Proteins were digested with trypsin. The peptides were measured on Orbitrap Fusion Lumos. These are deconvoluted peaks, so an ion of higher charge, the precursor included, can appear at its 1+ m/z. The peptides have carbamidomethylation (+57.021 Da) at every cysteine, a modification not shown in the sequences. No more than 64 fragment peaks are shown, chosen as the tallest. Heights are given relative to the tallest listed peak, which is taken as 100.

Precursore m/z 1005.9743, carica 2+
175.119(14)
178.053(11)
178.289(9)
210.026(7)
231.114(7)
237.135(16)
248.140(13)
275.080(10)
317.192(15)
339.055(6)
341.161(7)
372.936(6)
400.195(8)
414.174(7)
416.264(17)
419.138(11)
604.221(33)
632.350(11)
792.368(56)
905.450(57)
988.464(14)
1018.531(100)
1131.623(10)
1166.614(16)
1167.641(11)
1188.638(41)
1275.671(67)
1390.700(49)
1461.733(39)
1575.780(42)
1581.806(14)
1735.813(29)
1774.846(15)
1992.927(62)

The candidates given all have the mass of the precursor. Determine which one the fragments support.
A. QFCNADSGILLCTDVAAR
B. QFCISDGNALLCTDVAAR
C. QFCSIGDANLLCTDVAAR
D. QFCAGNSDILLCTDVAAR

Best fit: A
Number of matched b and y ions: 13 for A, 8 for B, 8 for C and 9 for D.

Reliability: 99%
Peak identities:
175.119 → y1
248.140 → a2
275.080 → int CN
317.192 → y3
416.264 → y4
419.138 → b3-NH3
604.221 → b5-NH3
792.368 → y7
905.450 → y8
1018.531 → y9
1131.623 → y10
1188.638 → y11
1275.671 → y12
1390.700 → y13
1461.733 → y14
1575.780 → y15
1735.813 → y16